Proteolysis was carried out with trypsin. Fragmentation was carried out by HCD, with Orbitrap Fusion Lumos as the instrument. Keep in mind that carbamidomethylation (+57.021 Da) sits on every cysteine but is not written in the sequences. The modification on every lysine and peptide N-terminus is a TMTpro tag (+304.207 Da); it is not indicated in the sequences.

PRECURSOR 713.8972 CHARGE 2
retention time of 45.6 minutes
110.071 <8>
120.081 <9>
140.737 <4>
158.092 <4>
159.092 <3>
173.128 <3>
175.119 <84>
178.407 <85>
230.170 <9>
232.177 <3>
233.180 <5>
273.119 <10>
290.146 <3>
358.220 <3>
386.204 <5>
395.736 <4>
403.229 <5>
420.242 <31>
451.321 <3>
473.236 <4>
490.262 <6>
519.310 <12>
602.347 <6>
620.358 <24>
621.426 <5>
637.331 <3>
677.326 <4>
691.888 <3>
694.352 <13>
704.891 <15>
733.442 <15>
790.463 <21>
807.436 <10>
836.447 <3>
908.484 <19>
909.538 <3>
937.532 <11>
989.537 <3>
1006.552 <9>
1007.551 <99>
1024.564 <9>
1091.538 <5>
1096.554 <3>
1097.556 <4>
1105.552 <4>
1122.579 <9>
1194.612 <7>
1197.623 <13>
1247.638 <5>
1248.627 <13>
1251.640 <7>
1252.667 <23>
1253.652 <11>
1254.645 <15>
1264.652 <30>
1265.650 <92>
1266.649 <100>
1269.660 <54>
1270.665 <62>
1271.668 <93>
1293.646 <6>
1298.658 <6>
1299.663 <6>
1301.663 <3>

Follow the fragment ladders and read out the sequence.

From precursor m/z 713.8972 and charge 2+, the neutral mass comes to 1425.780 Da.

y ladder as read from the C-terminus, with water plus a proton (19.018) as the base:
y1 175.119: +156.101 = R
y2 290.146: +115.027 = D
y3 403.229: +113.083 = L/I
y4 490.262: +87.033 = S
y5 637.331: +147.069 = F
y6 694.352: +57.021 = G
y7 807.436: +113.084 = L/I
y8 908.484: +101.048 = T
y9 1007.551: +99.067 = V
Step from the final y ion to the whole peptide (MH+): 419.24 = D with the terminal +304.21

Beginning at a proton (1.007), read the b ions from the N-terminus:
b1 420.242: +419.235 = D with the terminal +304.21
b2 519.310: +99.068 = V
b3 620.358: +101.048 = T
b4 733.442: +113.084 = L/I
b5 790.463: +57.021 = G
b6 937.532: +147.069 = F
b7 1024.564: +87.032 = S
b9 1252.667: +228.103 = tentatively D + L/I, or E + V, or M + P, or N + N, order unknown
The gap from the last b ion to the whole peptide (MH+, less water) is 156.11, which corresponds to R

Match: DVTIGFSLDR, calculated mass 1425.779 Da. The masses do not tell L from I, so that choice is not read from the ladders.

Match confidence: 99%
Annotation: 175.119 y1, 290.146 y2, 403.229 y3, 490.262 y4, 637.331 y5, 694.352 y6, 807.436 y7, 908.484 y8, 1007.551 y9, 420.242 b1, 519.310 b2, 620.358 b3, 733.442 b4, 790.463 b5, 937.532 b6, 1024.564 b7, 1252.667 b9, 158.092 y1-NH3, 273.119 y2-NH3, 386.204 y3-NH3, 473.236 y4-NH3, 677.326 y6-NH3, 989.537 y9-H2O, 602.347 b3-H2O, 1006.552 b7-H2O, 909.538 a6, 704.891 precursor-H2O^2, 120.081 imm(F)